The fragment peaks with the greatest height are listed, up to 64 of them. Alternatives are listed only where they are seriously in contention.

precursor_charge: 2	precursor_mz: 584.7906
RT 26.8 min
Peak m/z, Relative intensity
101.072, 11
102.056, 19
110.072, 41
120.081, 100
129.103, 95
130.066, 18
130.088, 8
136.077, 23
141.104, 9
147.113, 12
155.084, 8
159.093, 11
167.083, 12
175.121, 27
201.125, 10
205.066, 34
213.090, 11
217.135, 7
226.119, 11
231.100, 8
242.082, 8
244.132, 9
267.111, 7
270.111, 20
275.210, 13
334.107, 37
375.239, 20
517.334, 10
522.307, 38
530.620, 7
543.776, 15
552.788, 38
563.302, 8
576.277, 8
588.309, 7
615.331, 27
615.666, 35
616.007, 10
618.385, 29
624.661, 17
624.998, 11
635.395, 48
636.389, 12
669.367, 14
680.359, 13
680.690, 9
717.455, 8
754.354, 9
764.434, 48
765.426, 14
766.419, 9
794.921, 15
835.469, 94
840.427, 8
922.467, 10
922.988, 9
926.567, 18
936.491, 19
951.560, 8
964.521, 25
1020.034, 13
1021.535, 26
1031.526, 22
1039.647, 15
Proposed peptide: M[Oxidation]GEAELFSIR
ID confidence: 99%
Lower-ranked matches: -
Chemical formula: C50H81N13O17S | Mass error: +6.2 ppm | Matched intensity: 44% | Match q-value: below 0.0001 | Protein's organism: Acididesulfobacillus acetoxydans | Neutral mass: 1167.567 Da | Stretches of unproven order: S8-I9
Fragment assignments:
102.056 immonium E
120.081 immonium F
175.121 y(1)
205.066 b(2)
270.111 b(3)-64
334.107 b(3)
375.239 y(3)
522.307 y(4)
552.788 precursor-64(2+)
576.277 precursor-17(2+)
635.395 y(5)
764.434 y(6)
835.469 y(7)
964.521 y(8)
1021.535 y(9)

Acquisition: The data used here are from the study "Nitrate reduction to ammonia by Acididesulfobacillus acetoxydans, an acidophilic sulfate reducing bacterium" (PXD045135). Species sampled: Acididesulfobacillus acetoxydans. Acididesulfobacillus acetoxydans, an acidophilic sulfate reducer, was grown with nitrate or sulfate as electron acceptor to find enzymes of dissimilatory nitrate reduction to ammonium. Comparative proteomics of four biological replicates per condition was performed. Experimental condition: strain: DSM 29876; material: cells; medium: anoxic basal medium with glycerol and yeast extract; time: mid-exponential phase; treatment: nitrate as electron acceptor (20 mM nitrate). The peptides come from proteins digested with trypsin. Spectra were acquired by HCD fragmentation; the instrument was Orbitrap Exploris 480.